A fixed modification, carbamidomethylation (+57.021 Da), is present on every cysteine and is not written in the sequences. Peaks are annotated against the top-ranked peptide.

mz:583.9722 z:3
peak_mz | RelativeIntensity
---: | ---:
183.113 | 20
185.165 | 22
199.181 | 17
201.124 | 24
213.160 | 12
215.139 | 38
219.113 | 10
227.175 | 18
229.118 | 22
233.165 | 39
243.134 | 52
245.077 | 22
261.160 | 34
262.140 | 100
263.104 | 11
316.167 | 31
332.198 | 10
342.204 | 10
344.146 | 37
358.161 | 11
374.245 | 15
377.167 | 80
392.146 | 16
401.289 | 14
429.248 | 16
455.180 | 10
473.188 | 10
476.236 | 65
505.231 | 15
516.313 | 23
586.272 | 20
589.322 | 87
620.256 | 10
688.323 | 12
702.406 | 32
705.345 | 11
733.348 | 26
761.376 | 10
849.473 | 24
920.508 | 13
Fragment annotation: 185.17: int(LV-CO), 199.18: int(IL-CO), 201.12: int(EV-CO), 213.16: int(LV), 215.14: a2, 219.11: int(AF), 227.18: int(IL), 229.12: int(EV), 233.17: int(FI-CO), 243.13: b2, 245.08: int(ED), 261.16: int(FI), 262.14: y2, 263.10: int(DF), 316.17: int(FPA), 332.20: int(AFI), 342.20: b3, 344.15: int(VED), 358.16: int(EVE), 374.25: int(FIL), 377.17: y3, 392.15: int(EDF), 429.25: int(PAFI), 473.19: int(EVED), 476.24: y4, 586.27: b5, 589.32: y5, 702.41: y6, 705.35: a6, 733.35: b6, 849.47: y7, 920.51: y8
Top candidate: IEVEDFPAFILVDDK, 0.99
Matched intensity: 89%

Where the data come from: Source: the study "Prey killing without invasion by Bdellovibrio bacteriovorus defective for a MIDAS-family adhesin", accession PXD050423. Sample conditions: organism: Escherichia coli prey with Bdellovibrio bacteriovorus predator; strain: B. bacteriovorus HD100 Δbd0875 on E. coli S17-1; material: empty bdelloplasts enriched by Percoll gradient; genotype: predator deletion of bd0875 (MIDAS adhesin). Protease used: trypsin. Note that the data were acquired on Q Exactive with HCD fragmentation.